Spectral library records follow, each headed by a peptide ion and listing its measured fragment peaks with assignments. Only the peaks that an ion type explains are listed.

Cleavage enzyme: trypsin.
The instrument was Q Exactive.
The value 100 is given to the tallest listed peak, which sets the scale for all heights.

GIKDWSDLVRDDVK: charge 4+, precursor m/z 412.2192
129.103, 95 [y1-18]; 130.087, 33 [y1-17]; 143.118, 100 [a2]; 147.113, 53 [y1]; 159.092, 14 [imm. W]; 171.113, 11 [b2]
228.171, 10 [y2-18]; 246.182, 93 [y2]; 414.240, 4 [b4]; 422.752, 14 [y7(2+)]; 430.210, 10 [int(KDW)]; 480.264, 24 [y8(2+)]
486.235, 16 [int(VRDD)]; 523.777, 17 [y9(2+)]; 616.816, 4 [y10(2+)]; 674.338, 12 [y11(2+)]; 731.417, 4 [y6]
Confidence: confident, 99%